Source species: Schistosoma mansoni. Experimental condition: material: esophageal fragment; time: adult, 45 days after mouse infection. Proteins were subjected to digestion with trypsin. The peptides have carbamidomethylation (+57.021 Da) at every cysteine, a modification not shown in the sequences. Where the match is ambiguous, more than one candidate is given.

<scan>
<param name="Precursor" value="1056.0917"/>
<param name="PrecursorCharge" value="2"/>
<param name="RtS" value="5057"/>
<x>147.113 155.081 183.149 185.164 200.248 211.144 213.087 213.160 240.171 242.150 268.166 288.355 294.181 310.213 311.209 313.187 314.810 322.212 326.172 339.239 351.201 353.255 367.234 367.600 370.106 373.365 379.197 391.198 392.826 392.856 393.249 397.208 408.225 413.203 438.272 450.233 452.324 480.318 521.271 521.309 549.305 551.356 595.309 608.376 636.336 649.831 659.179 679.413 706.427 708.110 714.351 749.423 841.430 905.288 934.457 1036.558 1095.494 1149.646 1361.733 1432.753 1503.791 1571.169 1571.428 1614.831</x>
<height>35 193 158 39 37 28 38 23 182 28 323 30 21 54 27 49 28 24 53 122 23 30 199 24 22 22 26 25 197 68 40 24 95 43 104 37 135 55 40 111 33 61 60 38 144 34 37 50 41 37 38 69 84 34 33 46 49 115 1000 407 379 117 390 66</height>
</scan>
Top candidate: GPIVLQAAPDLSSLIDLNFK (99%)
Modified residues: none | Elemental formula: C97H159N23O29 | Calculated monoisotopic mass: 2110.1674 Da | Precursor error: +0.7 ppm | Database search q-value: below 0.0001 | Source protein: Translation initiation factor eIF2B subunit epsilon (G4LUC1) | Taxon: Schistosoma mansoni | Measured neutral mass: 2110.169 Da | Residues whose order the peaks leave open: G1-P2, P9-D10, S12-L14
Peak labels:
- y1, 147.113
- b2, 155.081
- int. PI-CO, 183.149
- int. IV-CO, 185.164
- int. PI, 211.144
- int. PD, 213.087
- int. IV, 213.160
- a3, 240.171
- int. LQ, 242.150
- b3, 268.166
- y2, 294.181
- int. PIV, 310.213
- int. LQA, 313.187
- int. PDL, 326.172
- a4, 339.239
- b4, 367.234
- y3-NH3, 391.198
- int. APDL, 397.208
- y3, 408.225
- int. PDLS, 413.203
- a5, 452.324
- b5, 480.318
- y4, 521.309
- int. PIVLQ, 551.356
- b6, 608.376
- y5, 636.336
- b7, 679.413
- y6, 749.423
- y9, 1036.558
- y10, 1149.646
- y12, 1361.733
- y13, 1432.753
- y14, 1503.791
- y15-NH3, 1614.831